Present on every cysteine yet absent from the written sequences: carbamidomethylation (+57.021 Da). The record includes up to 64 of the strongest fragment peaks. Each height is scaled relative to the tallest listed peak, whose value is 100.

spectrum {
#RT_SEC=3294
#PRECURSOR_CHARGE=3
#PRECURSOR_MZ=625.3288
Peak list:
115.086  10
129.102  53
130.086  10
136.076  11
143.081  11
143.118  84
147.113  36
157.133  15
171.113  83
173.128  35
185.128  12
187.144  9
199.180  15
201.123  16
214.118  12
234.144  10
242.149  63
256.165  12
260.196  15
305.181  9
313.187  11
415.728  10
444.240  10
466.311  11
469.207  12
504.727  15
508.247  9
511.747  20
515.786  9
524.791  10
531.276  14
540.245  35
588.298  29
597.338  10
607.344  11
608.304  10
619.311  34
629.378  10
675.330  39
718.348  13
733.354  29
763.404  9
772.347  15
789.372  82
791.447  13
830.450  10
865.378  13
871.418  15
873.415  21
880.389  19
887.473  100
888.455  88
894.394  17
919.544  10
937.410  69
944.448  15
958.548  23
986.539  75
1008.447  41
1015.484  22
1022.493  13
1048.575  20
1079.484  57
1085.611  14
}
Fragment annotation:
y1-H2O 129.10
y1-NH3 130.09
Y immonium 136.08
y1 147.11
int(GGV) 214.12
y2 234.14
int(GVV) 256.17
y3 305.18
b8^2+ 415.73
b9^2+ 444.24
b4 466.31
y5 531.28
y6 588.30
b5 629.38
y7 675.33
y8-NH3 772.35
y8 789.37
b8 830.45
y9-NH3 871.42
b9 887.47
a10 958.55
b10 986.54
b11 1085.61
Rank 1: RPVIYSGGGVVNSGPEASK [99%]
Mods: none | Monoisotopic mass: 1872.9694 Da | Mass error: -2.6 ppm | Precursor neutral mass: 1872.965 Da | Stretches of unproven order: R1-I4, S6-G8, P15-E16
Probable co-eluting peptide: AVAAGM[+15.9949]NPM[+15.9949]DLK (2+, m/z 625.30): b2 171.11, b3 242.15, y2 260.20, b4 313.19, y5 619.31, y6 733.35, y7 880.39, y8 937.41, y9 1008.45, y10 1079.48

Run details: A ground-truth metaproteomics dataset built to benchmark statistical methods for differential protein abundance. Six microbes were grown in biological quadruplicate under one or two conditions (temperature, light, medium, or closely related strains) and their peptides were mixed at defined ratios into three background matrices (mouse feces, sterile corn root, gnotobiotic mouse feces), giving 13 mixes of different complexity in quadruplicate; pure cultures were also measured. Protein cleavage by trypsin. Data were collected with HCD fragmentation on Orbitrap Exploris 480.